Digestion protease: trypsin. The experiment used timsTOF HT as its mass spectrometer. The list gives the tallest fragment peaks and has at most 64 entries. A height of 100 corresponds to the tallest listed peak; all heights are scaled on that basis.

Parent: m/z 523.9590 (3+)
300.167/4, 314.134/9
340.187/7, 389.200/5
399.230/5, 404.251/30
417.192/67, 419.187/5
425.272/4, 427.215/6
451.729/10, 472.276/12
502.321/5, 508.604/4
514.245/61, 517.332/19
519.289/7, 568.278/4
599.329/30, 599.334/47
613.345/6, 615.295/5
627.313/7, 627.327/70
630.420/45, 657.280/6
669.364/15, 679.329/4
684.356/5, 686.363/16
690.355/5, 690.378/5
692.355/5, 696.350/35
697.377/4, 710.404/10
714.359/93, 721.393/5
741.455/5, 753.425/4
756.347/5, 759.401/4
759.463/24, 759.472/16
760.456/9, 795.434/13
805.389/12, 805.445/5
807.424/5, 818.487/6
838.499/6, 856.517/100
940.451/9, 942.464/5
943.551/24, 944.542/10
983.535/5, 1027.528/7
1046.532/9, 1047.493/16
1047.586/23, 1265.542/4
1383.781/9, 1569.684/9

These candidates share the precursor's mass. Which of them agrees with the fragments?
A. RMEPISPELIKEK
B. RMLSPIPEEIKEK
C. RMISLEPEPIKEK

Which one? A, RMEPISPELIKEK.

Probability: 0.99
Peak identities: 404.251 -> y3; 517.332 -> y4; 630.420 -> y5; 759.463 -> y6; 856.517 -> y7; 943.551 -> y8; 472.276 -> y8++; 417.192 -> b3; 514.245 -> b4; 627.327 -> b5; 714.359 -> b6; 940.451 -> b8; 741.455 -> y6-H2O; 838.499 -> y7-H2O; 696.350 -> b6-H2O; 389.200 -> a3; 599.334 -> a5; 686.363 -> a6; 314.134 -> internal SPE; 340.187 -> internal EPI; 710.404 -> internal PELIKE